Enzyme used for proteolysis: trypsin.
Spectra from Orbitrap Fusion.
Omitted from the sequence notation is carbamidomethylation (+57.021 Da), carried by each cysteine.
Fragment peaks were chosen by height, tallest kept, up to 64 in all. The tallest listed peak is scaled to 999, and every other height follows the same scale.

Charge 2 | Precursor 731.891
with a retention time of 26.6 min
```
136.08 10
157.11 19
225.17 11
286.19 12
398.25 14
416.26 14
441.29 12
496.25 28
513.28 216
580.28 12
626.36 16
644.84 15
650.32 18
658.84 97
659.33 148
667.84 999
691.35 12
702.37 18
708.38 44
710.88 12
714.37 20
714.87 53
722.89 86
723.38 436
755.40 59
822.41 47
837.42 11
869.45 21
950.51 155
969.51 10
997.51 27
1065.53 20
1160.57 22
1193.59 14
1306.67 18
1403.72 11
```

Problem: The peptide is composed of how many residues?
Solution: Length: 11 residues.

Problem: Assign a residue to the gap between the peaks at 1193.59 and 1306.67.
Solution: The residue matching the gap of 113.08 is leucine or isoleucine (L/I), residue mass 113.08.

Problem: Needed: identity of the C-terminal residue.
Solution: Lysine, written K.

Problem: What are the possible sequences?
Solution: RLQDLENQYRK, probability 99%

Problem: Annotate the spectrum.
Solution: immonium Y = 136.08, y2-NH3 = 286.19, b3 = 398.25, b4-NH3 = 496.25, b4 = 513.28, b5 = 626.36, y10-H2O++ = 644.84, b10-NH3++ = 650.32, b10++ = 658.84, y5-NH3 = 691.35, y5 = 708.38, precursor-H2O++ = 722.89, precursor-NH3++ = 723.38, b6 = 755.40, y6 = 837.42, b7 = 869.45, y7 = 950.51, a8 = 969.51, b8 = 997.51, y8 = 1065.53, b9 = 1160.57, y9 = 1193.59, y10 = 1306.67